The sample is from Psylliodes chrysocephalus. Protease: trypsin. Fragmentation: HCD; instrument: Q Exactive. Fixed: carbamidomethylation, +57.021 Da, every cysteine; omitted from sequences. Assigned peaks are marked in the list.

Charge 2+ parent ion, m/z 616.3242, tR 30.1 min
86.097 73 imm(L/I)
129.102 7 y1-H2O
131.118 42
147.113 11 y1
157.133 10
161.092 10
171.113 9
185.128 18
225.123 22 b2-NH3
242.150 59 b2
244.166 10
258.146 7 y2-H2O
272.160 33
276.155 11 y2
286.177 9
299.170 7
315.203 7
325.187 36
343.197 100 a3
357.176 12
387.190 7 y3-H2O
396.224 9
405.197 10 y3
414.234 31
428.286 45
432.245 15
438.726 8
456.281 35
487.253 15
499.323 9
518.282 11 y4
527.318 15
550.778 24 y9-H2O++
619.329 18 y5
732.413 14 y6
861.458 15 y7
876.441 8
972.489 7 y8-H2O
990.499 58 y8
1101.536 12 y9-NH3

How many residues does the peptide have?
It contains 10 residues.

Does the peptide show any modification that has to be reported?
No, there is none to report.

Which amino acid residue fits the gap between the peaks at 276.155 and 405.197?
A residue mass of 129.043, that of glutamate (E), matches the observed gap of 129.042.

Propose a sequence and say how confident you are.
- LQEELTLEEK (very strong)

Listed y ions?
y1, y2, y3, y4, y5, y6, y7 and y8.

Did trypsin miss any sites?
The peptide contains none.

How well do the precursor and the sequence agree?
From the calculated m/z, 616.3245, an error of -0.4 ppm follows.